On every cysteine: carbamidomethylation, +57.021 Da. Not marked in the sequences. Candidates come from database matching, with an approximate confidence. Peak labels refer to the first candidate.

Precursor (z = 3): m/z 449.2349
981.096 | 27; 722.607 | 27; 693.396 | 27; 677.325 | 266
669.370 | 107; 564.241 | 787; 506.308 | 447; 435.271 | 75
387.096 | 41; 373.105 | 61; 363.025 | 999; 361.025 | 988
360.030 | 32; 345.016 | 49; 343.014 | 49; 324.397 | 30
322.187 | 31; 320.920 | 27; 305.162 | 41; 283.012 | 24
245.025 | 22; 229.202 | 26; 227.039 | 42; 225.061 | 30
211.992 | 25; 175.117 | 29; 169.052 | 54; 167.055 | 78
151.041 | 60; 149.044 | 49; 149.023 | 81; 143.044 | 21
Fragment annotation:
mz,ion
175.117,y1 +R
322.187,y2 +F
435.271,y3 +L
506.308,y4 +A
669.370,y5 +Y
564.241,b4
677.325,b5 +L
305.162,y2-NH3
Proposed sequence: RYEDLYALFR, probability 99%
Protein: C3H1-type domain-containing protein (CELE_Y53G8AR.9, Q9N3F7); Location: 273-282; Species: Caenorhabditis elegans

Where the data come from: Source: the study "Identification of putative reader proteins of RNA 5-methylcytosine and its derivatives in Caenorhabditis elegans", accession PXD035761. This sample is of Caenorhabditis elegans origin. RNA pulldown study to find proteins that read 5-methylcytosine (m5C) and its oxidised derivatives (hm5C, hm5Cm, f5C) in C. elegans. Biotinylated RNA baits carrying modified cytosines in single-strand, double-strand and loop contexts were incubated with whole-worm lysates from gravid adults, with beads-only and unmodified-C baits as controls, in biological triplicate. Peptides were generated by digestion with trypsin. Instrument for these spectra: Q Exactive. Fragment peaks have been charge-reduced to 1+ wherever their charge could be determined.